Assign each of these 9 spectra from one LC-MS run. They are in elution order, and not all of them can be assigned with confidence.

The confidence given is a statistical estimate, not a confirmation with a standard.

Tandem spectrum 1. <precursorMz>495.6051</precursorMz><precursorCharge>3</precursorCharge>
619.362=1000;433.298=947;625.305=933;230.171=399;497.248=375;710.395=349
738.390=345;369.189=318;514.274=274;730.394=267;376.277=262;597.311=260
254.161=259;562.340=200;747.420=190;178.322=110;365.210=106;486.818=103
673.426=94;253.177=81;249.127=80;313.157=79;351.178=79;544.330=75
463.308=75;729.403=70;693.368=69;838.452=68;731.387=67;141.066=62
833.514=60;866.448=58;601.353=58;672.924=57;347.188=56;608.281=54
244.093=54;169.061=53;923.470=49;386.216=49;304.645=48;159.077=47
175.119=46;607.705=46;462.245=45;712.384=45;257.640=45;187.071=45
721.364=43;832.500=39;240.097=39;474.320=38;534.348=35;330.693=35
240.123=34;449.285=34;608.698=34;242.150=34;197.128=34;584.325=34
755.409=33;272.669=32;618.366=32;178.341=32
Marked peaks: no assignments
Possible sequences: no reliable match

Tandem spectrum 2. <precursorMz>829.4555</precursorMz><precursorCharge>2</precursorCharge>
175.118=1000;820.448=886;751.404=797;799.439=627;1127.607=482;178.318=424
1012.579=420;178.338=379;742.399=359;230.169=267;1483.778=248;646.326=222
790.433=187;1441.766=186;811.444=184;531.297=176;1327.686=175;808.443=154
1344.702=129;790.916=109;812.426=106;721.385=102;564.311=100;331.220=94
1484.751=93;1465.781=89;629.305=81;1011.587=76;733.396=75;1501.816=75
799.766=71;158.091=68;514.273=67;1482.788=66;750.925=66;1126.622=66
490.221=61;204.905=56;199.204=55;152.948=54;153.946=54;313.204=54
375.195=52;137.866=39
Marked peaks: y1 (175.12); y2 (331.22); y4 (531.30); y5 (646.33); b4 (1012.58); b5 (1127.61); b5^2+ (564.31); b7 (1327.69); b8 (1483.78); b8^2+ (742.40); y1-NH3 (158.09); y4-NH3 (514.27); y5-NH3 (629.31); b8-H2O (1465.78); b8-H2O^2+ (733.40); parent-H2O^2+ (820.45); whole tag (230.17)
Possible sequences:
  [+229.1629]-FK[+229.1629]YDDAERR, tentative, 50%
  another sequence or form, tentative, 50%

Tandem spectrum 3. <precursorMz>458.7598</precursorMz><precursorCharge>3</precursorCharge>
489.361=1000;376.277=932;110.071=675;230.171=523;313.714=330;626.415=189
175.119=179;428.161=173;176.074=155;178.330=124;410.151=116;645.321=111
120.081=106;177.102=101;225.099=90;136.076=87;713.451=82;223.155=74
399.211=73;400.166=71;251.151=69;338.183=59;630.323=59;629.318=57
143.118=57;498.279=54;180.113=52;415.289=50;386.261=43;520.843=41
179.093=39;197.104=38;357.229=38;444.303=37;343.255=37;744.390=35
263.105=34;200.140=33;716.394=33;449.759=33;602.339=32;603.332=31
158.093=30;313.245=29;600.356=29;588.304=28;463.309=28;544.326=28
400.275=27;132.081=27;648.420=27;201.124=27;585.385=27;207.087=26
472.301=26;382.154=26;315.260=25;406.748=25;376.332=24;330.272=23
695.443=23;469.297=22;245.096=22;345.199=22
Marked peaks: no assignments
Possible sequences: none found

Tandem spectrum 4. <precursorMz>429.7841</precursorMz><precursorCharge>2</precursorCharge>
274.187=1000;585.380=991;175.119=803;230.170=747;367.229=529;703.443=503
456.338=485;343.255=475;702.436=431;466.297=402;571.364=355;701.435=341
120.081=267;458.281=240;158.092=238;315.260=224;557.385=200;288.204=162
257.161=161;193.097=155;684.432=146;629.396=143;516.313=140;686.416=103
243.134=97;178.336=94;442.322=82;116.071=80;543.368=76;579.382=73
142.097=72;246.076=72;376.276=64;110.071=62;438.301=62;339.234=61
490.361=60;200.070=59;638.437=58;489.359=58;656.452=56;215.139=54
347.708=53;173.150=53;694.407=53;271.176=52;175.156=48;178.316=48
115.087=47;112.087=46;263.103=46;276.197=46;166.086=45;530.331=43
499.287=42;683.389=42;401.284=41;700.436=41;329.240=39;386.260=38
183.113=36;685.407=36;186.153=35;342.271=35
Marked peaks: no assignments
Possible sequences: no peptide assigned

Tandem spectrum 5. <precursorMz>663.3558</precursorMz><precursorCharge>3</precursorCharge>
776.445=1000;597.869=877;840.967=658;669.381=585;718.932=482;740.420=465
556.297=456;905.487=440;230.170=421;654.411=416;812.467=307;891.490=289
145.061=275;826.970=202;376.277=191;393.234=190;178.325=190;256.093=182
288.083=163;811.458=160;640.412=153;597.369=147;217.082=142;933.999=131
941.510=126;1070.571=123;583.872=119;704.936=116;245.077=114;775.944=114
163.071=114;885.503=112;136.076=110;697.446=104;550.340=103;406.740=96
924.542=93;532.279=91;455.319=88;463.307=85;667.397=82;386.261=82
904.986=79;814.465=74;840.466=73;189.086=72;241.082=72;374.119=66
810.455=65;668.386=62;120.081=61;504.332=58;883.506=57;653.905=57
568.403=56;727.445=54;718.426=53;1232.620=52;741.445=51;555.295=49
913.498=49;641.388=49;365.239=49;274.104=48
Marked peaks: no assignments
Possible sequences: no reliable match

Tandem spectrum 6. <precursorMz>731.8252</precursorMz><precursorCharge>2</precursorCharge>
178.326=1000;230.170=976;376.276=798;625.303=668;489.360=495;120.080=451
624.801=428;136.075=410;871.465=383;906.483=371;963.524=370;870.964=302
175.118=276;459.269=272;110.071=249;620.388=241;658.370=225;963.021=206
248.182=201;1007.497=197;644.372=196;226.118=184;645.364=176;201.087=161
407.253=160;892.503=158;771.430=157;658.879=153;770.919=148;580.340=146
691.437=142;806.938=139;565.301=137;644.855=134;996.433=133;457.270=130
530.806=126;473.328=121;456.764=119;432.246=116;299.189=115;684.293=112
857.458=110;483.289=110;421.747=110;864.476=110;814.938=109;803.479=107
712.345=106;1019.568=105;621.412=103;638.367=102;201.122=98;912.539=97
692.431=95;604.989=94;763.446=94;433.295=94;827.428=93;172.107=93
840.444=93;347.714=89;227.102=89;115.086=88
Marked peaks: no assignments
Possible sequences: unknown

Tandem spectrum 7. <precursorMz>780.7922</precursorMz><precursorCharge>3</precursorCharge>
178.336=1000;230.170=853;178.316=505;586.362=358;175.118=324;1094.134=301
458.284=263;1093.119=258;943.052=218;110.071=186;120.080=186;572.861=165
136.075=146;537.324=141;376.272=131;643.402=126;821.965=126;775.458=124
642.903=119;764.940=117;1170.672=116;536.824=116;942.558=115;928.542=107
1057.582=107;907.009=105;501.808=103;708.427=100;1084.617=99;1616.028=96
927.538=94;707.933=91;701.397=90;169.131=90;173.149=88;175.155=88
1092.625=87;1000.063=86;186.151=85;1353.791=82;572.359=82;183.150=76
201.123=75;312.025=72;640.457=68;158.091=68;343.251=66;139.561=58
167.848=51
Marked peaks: y1 (175.12); y6 (586.36); y9 (927.54); b1 (343.25); b2 (458.28); b6^2+ (536.82); b8^2+ (642.90); y1-NH3 (158.09); whole tag (230.17); b6^2+ iso1 (537.32); b8^2+ iso1 (643.40); y9 iso1 (928.54)
Possible sequences:
  [+229.1629]-LDGEK[+229.1629]AVLENNLGAAVLR, fairly confident, 85%
  another sequence or form, doubtful, 15%
Molecular formula: C97[13C]8H180N26[15N]2O31
Error: -1.3 ppm
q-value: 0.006

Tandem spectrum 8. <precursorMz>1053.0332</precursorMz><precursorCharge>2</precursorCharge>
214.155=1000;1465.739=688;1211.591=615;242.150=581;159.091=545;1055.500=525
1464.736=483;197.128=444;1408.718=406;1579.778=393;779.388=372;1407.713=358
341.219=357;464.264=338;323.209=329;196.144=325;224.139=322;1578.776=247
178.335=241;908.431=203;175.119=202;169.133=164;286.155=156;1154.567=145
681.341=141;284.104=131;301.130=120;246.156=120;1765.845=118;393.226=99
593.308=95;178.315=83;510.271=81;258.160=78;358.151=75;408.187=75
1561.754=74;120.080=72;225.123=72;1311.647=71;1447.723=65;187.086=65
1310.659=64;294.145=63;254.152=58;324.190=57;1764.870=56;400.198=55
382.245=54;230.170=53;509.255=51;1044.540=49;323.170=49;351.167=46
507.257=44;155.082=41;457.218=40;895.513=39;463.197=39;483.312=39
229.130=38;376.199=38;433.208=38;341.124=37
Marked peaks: no assignments
Possible sequences: none found

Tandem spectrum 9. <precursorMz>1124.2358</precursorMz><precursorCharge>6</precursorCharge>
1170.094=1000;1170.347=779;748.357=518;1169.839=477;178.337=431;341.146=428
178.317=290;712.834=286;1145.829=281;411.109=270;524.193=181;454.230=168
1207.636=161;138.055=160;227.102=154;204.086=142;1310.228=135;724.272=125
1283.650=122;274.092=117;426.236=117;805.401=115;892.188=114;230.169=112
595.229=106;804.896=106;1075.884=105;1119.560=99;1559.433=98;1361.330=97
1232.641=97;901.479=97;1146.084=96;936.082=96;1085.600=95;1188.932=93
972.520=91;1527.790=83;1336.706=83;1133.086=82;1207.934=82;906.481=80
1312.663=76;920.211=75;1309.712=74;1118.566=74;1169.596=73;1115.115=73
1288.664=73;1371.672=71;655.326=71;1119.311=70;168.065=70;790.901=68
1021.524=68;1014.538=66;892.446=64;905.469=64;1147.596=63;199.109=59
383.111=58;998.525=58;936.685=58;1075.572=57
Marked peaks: no assignments
Possible sequences: unassigned

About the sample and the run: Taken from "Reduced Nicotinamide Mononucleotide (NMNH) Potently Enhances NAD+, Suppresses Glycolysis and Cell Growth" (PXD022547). The sample was taken from Homo sapiens. The sample: material: cultured cells. Proteins were subjected to digestion with trypsin. Precursors were fragmented using HCD; instrument: Orbitrap Fusion Lumos.